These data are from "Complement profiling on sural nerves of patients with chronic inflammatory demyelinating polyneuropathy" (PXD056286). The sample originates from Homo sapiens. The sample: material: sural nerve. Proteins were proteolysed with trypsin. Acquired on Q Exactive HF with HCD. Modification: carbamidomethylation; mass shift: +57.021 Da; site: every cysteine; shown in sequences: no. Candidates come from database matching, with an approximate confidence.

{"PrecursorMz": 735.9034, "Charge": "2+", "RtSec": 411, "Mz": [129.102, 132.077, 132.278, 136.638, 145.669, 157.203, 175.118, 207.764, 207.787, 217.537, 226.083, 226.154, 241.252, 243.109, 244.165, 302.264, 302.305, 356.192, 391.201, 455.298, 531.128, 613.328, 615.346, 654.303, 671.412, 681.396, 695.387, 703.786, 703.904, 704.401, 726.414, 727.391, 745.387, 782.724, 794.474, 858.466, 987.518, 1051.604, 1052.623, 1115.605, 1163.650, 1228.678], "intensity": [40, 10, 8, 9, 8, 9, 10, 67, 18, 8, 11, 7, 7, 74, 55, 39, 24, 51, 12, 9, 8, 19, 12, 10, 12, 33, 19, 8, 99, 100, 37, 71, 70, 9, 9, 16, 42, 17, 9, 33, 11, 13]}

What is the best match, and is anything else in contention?
1) NQLKELPEKM(ox)PK | confident, 99%

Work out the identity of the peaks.
  129.102 y1-H2O
  226.083 b2-NH3
  226.154 y2-H2O
  243.109 b2
  244.165 y2
  356.192 b3
  391.201 y3
  455.298 y4-CH4SO
  613.328 b5
  681.396 y6-CH4SO
  703.904 precursor-CH4SO++
  704.401 precursor-CH4SO++ isotope
  726.414 b6
  727.391 precursor-NH3++
  745.387 y6
  794.474 y7-CH4SO
  858.466 y7
  987.518 y8
  1115.605 y9
  1228.678 y10

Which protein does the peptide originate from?
Decorin (DCN, P07585), residues 139 to 150.

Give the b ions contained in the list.
b2, b3, b5 and b6.